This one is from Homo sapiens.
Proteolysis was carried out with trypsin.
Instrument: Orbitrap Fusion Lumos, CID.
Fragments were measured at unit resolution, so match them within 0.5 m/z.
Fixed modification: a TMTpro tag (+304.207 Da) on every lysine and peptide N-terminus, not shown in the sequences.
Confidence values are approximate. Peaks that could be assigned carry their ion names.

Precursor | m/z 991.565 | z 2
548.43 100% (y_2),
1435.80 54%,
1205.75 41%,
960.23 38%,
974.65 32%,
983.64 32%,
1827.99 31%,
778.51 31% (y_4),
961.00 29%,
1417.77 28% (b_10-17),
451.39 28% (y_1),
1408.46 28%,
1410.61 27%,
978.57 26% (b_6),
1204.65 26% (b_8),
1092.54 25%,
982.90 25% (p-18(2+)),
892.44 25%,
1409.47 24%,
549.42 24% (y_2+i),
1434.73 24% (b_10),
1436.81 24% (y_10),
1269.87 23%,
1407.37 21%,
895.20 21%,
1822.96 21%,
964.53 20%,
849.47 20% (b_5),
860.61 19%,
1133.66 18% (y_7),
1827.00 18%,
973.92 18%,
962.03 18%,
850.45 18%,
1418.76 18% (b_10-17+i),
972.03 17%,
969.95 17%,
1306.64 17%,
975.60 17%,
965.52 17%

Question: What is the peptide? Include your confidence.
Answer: LQTSDELLTEPK (almost certain, 99%)

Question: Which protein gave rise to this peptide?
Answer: RAD50-interacting protein 1 (RINT1, Q6NUQ1), residues 277 to 288.

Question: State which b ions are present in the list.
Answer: b5, b6, b8 and b10.

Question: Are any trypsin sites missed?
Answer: None.

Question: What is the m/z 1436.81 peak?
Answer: The signal at m/z 1436.81 corresponds to y_10, namely the last 10 residues (TSDELLTEPK), charge 1+.